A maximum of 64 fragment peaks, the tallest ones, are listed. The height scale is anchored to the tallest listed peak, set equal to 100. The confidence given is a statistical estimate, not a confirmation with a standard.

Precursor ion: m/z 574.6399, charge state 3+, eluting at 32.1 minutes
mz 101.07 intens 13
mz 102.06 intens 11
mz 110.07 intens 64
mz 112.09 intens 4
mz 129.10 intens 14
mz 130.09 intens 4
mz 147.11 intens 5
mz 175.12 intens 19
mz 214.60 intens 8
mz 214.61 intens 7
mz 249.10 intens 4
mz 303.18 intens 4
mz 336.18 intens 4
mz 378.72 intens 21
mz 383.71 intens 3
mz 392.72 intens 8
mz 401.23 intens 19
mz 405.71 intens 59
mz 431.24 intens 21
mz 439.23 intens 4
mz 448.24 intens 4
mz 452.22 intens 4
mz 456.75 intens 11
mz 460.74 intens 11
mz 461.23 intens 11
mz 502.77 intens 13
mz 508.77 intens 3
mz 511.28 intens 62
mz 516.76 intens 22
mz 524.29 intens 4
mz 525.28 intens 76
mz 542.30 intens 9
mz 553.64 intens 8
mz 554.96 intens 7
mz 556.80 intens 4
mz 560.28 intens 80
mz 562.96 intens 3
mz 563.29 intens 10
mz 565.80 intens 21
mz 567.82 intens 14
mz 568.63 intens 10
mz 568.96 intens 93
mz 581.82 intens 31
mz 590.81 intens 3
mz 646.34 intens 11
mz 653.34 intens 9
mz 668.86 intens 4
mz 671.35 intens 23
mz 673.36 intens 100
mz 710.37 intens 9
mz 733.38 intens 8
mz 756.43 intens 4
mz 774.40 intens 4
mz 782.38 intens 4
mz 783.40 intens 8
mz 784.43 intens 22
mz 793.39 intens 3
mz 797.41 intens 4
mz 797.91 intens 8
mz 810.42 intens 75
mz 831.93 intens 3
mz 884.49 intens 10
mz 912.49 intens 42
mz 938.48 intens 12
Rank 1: RKQEELQHLEQQR (confident)
PTMs: none
Chemical formula: C71H120N26O24
Error: +0.6 ppm
Organism: Mus musculus
Measured neutral mass: 1720.898 Da
Stretches of unproven order: K2-E4
Fragment assignments: 101.07 is imm(Q) | 102.06 is imm(E) | 110.07 is imm(H) | 112.09 is imm(R-NH3) | 175.12 is y1 | 303.18 is y2 | 336.18 is b5++ | 383.71 is b6-H2O++ | 392.72 is b6++ | 405.71 is y6++ | 431.24 is y3 | 448.24 is b7-NH3++ | 456.75 is b7++ | 460.74 is y7-H2O++ | 461.23 is y7-NH3++ | 516.76 is b8-NH3++ | 524.29 is b4-H2O | 525.28 is b8++ | 542.30 is b4 | 560.28 is y4 | 568.63 is parent-H2O+++ | 568.96 is parent-NH3+++ | 581.82 is b9++ | 590.81 is y9++ | 646.34 is b10++ | 653.34 is b5-H2O | 671.35 is b5 | 673.36 is y5 | 710.37 is b11++ | 756.43 is a6 | 774.40 is b12++ | 783.40 is y12++ | 784.43 is b6 | 793.39 is y6-NH3 | 810.42 is y6 | 884.49 is a7 | 912.49 is b7 | 938.48 is y7

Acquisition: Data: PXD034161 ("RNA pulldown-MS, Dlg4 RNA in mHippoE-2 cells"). Species: Mus musculus. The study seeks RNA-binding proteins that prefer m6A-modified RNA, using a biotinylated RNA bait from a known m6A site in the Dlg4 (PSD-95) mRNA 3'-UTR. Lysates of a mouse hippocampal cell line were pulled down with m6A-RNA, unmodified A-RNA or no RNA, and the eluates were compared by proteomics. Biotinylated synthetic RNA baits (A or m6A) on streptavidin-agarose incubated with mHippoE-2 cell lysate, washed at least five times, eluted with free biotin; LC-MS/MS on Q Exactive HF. Conditions of this sample: strain: mHippoE-2; material: hippocampal cell line lysate; extract: RNA pulldown, streptavidin-agarose, biotin elution. Proteins were subjected to digestion with trypsin. These spectra were measured on Q Exactive HF.